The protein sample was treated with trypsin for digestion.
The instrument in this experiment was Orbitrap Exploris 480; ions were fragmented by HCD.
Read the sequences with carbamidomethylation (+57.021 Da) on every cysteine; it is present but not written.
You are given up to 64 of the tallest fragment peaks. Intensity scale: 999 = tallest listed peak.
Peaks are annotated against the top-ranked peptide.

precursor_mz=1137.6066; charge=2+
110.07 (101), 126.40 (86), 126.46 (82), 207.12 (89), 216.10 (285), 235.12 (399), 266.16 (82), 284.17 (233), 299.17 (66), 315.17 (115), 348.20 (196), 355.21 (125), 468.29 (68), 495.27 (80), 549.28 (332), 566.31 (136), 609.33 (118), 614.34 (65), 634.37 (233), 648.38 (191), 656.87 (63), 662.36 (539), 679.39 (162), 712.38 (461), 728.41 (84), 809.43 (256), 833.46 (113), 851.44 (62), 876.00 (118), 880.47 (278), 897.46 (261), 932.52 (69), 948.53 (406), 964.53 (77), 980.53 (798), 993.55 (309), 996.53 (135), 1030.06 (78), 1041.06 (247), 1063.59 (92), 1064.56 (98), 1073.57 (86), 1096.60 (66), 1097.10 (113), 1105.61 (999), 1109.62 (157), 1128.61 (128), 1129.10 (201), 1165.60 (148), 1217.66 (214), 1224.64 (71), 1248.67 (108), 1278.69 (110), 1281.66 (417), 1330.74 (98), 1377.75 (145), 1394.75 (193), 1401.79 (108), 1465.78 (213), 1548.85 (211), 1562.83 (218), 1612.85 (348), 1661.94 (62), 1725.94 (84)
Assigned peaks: y2 +HK = 284.17, y3 +A = 355.21, y4 +L = 468.29, y6 +PM[Oxidation] = 712.38, y8 +GQ = 897.46, y9 +V = 996.53, y10 +I = 1109.62, y11 +D = 1224.64, y12 +G = 1281.66, y13 +I = 1394.75, y14 +A = 1465.78, y15 +F = 1612.85, y16 +I = 1725.94, y18++ +PH = 980.53, y19++ +V = 1030.06, b2 +TN = 216.10, b3 +V = 315.17, b5 +PH = 549.28, b6 +I = 662.36, b7 +F = 809.43, b8 +A = 880.47, b9 +I = 993.55, b11 +GD = 1165.60, b12 +I = 1278.69, b13 +V = 1377.75, b15 +GQ = 1562.83, b20++ = 1064.56, y2-H2O = 266.16, y6-CH4SO = 648.38, y8-CH4SO = 833.46, y12-CH4SO = 1217.66, y13-CH4SO = 1330.74, y14-CH4SO = 1401.79, y15-CH4SO = 1548.85, y16-CH4SO = 1661.94, y18-CH4SO++ = 948.53, a6 = 634.37, parent-CH4SO++ = 1105.61, parent-H2O++ = 1128.61, parent-NH3++ = 1129.10, PH-CO internal = 207.12, PH internal = 235.12, PHI internal = 348.20, PHIF internal = 495.27, PHIFA internal = 566.31, PHIFAI internal = 679.39, imm H = 110.07
Putative peptide: TNVPHIFAIGDIVGQPM[Oxidation]LAHK
ID confidence: 99%
Mods: oxidation on M17
Chemical formula: C103H164N28O28S
Error: -0.2 ppm
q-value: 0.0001
Measured neutral mass: 2273.199 Da
Order not shown by the fragments: T1-N2, P4-H5, G14-Q15, P16-M17